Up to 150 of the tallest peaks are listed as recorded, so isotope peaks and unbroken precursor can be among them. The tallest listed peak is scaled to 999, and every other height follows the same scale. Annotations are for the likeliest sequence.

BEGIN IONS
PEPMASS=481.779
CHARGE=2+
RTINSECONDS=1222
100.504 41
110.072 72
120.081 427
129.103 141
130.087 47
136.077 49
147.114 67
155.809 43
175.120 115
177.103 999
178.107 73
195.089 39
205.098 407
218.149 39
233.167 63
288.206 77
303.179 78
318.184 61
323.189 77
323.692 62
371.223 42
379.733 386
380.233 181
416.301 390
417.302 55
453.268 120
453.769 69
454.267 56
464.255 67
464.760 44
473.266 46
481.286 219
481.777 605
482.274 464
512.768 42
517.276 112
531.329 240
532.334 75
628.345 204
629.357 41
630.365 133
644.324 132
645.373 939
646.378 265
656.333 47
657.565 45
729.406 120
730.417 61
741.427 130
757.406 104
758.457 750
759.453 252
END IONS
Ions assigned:
imm. F: 120.081
y1-H2O: 129.103
y1-NH3: 130.087
y1: 147.114
a2: 177.103
a2 13C: 178.107
b2: 205.098
b3: 318.184
y5^2: 323.189
y5^2 13C: 323.692
y6-NH3^2: 371.223
y6^2: 379.733
y6^2 13C: 380.233
y3: 416.301
y3 13C: 417.302
y7^2: 453.268
y7^2 13C: 453.769
y7^2 13C2: 454.267
precursor-NH3^2: 473.266
precursor^2: 481.777
y4: 531.329
y4 13C: 532.334
y5-NH3: 628.345
y5: 645.373
y5 13C: 646.378
y6-NH3: 741.427
y6: 758.457
y6 13C: 759.453
Candidates:
1) GFLNDLRK	high, 99%
Calculated mass: 961.5345 Da
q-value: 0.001
Neutral mass: 961.543 Da
Order not shown by the fragments: L6-R7

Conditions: Experimental condition: material: cells; genotype: wild type; treatment: electron donor: ethanol; dose: 20 mM; medium: sulfate basal medium with cobalt and vitamin B12; time: mid-exponential phase. Proteolysis was carried out with trypsin. Acquisition: HCD on Orbitrap Exploris 480.